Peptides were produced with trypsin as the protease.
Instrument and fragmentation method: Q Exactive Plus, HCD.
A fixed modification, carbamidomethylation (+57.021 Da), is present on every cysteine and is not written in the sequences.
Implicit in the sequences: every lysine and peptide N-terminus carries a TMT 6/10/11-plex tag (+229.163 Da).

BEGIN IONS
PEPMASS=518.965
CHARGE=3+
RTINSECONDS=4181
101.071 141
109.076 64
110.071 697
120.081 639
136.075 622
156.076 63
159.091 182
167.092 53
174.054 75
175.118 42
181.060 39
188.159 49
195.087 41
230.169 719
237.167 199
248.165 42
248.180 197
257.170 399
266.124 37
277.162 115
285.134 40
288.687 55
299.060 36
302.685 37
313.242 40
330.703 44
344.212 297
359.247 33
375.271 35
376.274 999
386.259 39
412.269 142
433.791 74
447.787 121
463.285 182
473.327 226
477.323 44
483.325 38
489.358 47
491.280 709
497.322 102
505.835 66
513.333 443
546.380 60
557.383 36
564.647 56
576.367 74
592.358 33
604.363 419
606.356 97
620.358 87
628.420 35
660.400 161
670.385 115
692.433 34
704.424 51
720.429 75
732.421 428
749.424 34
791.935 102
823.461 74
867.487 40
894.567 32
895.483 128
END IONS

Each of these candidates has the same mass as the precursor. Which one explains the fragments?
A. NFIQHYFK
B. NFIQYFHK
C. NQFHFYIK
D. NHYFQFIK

Answer: B

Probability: 99%
Explained peaks: 101.07 [immonium Q] | 110.07 [immonium H] | 120.08 [immonium F] | 136.08 [immonium Y] | 230.17 [tag ion] | 257.17 [y2^2+] | 285.13 [int(FH)] | 330.70 [y3^2+] | 344.21 [b1] | 359.25 [y1-NH3] | 376.27 [y1] | 463.29 [a2] | 491.28 [b2] | 513.33 [y2] | 576.37 [a3] | 604.36 [b3] | 660.40 [y3] | 704.42 [a4] | 732.42 [b4] | 823.46 [y4] | 867.49 [a5] | 895.48 [b5]